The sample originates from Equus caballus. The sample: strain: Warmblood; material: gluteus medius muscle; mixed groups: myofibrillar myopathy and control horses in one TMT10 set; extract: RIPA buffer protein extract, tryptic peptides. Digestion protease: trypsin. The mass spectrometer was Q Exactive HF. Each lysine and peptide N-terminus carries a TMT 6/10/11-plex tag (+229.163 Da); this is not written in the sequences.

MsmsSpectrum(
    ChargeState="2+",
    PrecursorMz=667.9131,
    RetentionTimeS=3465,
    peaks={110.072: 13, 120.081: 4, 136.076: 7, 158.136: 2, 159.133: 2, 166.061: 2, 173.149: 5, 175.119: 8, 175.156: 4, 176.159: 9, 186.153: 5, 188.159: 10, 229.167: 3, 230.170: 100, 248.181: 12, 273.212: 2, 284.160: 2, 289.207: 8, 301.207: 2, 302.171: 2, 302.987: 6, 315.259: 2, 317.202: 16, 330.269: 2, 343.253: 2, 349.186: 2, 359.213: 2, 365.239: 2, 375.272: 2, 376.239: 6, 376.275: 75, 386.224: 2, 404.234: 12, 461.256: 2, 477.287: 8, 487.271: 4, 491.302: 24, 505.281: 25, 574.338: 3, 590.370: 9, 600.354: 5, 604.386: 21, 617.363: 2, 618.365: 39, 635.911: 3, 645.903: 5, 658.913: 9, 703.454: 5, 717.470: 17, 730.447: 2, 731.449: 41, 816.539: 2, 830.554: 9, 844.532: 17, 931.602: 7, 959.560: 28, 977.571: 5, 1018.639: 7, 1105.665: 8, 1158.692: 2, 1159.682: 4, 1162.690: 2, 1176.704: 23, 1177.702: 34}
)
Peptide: SSTLLIDK - 99%
Modifications: only the fixed ones; Share of listed intensity explained: 71%; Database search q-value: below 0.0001; Taxon: Equus caballus; Observed mass: 1333.812 Da
Ion assignments:
230.170 → intact tag
284.160 → STL-H2O internal
289.207 → a1
302.171 → STL internal
317.202 → b1
376.239 → a2
376.275 → y1
386.224 → b2-H2O
404.234 → b2
477.287 → a3
487.271 → b3-H2O
491.302 → y2
505.281 → b3
590.370 → a4
600.354 → b4-H2O
604.386 → y3
618.365 → b4
658.913 → precursor-H2O(2+)
703.454 → a5
717.470 → y4
731.449 → b5
816.539 → a6
830.554 → y5
844.532 → b6
931.602 → y6
959.560 → b7
1018.639 → y7